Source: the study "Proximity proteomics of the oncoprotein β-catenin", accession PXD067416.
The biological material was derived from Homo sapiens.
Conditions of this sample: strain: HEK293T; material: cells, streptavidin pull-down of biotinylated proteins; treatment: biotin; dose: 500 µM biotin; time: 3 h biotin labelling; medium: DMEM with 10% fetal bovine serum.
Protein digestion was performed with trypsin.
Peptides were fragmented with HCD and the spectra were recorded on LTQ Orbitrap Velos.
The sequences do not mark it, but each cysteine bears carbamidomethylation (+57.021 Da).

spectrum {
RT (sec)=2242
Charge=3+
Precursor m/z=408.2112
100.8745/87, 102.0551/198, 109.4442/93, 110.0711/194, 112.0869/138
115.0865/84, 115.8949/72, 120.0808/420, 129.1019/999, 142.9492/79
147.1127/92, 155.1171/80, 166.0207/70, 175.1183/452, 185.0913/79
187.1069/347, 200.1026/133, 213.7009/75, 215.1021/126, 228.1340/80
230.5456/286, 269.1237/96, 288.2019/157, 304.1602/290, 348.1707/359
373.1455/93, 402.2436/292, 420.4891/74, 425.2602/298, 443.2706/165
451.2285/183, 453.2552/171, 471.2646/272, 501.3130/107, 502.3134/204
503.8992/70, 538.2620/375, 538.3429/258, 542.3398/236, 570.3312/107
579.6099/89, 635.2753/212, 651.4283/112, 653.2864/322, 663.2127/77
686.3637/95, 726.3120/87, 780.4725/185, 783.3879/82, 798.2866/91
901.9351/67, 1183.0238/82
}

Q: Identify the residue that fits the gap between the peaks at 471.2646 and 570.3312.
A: The peaks are 99.0666 apart, matching valine (V) with residue mass 99.0684.

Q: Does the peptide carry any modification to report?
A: No, none to report.

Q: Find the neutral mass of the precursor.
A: M = (m/z − 1.00728) × 3 = 1221.612 Da.

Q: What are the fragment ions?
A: 102.0551 E immonium; 112.0869 R-NH3 immonium; 120.0808 F immonium; 175.1183 y1; 304.1602 y2; 443.2706 a5; 451.2285 y3; 453.2552 b5-H2O; 471.2646 b5; 538.2620 y4; 542.3398 a6; 570.3312 b6; 635.2753 y5-H2O; 653.2864 y5

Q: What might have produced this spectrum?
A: GRLGSVDSFER
Certainty: 0.99

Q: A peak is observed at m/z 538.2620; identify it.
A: m/z 538.2620 is assigned as y4, that is, the last 4 residues (SFER), charge 1+.

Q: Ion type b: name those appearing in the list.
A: b5 and b6.

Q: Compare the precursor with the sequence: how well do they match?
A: With a calculated m/z of 408.2107, the error comes to +1.3 ppm.